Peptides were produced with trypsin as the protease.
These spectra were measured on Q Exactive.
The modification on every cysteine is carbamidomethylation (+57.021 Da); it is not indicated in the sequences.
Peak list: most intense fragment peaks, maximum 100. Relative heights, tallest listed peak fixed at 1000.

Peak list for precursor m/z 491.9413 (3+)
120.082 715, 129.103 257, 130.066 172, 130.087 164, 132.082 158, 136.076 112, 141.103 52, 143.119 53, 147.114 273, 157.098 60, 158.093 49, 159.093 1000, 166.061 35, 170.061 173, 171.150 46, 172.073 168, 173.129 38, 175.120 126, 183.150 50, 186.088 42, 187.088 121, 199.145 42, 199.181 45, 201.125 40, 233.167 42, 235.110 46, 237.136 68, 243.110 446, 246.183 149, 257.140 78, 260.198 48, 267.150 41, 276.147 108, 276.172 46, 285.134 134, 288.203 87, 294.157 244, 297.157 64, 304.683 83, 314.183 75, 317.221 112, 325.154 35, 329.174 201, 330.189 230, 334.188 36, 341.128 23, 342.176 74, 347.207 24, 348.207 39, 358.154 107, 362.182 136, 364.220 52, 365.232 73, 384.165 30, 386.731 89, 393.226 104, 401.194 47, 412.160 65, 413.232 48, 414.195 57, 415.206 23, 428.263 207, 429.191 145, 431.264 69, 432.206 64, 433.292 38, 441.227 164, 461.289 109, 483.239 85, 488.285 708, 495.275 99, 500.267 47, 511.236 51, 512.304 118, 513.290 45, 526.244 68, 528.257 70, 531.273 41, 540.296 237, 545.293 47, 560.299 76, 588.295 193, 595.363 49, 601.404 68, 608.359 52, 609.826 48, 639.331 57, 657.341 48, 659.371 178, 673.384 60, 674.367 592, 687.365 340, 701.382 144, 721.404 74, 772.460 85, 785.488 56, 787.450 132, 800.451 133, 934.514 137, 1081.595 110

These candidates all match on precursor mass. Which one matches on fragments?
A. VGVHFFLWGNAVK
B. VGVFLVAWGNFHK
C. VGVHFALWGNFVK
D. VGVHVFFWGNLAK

Candidate A. Matched b and y ions: 15 for A, 5 for B, 9 for C and 6 for D.

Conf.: confident
Peak annotations: {"159.093": "immonium W", "120.082": "immonium F", "488.285": "y5", "674.367": "y6", "243.110": "int GNA", "687.365": "b6", "147.114": "y1", "129.103": "a2", "294.157": "int GVH", "540.296": "b5", "329.174": "y6-NH3++", "659.371": "a6", "172.073": "int GN", "441.227": "int GVHF", "130.087": "y1-NH3", "246.183": "y2", "429.191": "int WGNA", "934.514": "y8", "285.134": "int HF", "800.451": "b7", "787.450": "y7", "512.304": "a5", "317.221": "y3", "1081.595": "y9", "358.154": "int WGN", "393.226": "b4", "772.460": "a7", "257.140": "int HF-CO", "365.232": "a4", "431.264": "y4", "237.136": "int VH", "432.206": "int HFF", "157.098": "b2", "158.093": "int NA-CO", "609.826": "y10++", "657.341": "y6-NH3", "545.293": "int HFFL", "186.088": "int NA", "531.273": "int VHFF"}